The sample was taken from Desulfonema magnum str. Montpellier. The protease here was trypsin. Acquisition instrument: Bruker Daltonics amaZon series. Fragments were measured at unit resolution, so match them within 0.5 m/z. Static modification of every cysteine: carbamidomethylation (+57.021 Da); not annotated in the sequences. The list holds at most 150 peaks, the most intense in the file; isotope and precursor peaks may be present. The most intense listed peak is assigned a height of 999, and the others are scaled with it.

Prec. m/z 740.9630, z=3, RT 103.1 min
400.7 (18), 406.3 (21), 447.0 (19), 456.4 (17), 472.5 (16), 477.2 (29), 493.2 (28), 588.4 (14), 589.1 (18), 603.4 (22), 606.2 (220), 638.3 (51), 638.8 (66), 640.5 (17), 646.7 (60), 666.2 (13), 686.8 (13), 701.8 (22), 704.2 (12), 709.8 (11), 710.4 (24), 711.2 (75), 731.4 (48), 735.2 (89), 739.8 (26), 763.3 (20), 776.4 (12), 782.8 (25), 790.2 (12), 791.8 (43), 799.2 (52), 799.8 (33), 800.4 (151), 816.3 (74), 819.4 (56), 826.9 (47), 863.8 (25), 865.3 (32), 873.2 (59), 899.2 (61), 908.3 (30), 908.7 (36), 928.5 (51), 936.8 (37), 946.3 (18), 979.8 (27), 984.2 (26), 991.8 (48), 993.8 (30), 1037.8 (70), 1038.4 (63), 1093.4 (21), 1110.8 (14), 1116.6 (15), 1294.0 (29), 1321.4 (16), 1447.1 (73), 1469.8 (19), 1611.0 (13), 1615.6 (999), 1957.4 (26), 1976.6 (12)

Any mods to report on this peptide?
None.

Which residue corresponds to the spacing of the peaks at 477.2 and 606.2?
The residue matching the gap of 129.0 is glutamate (E), residue mass 129.0.

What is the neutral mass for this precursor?
Computed: 2219.867 Da. Method: (m/z − 1.00728) × 3.

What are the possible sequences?
AYNQEPDQCWECFSCVK
Confidence: 0.99

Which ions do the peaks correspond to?
406.3 (y3) | 477.2 (b4) | 493.2 (y4) | 606.2 (b5) | 646.7 (b10²⁺) | 711.2 (b11²⁺) | 735.2 (p-H2O³⁺) | 800.4 (y6) | 863.8 (y13-H2O²⁺) | 908.3 (b14²⁺) | 936.8 (y14²⁺) | 993.8 (y15²⁺) | 1037.8 (b16²⁺) | 1615.6 (y12)

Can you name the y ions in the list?
y3, y4, y6, y12, y14 and y15.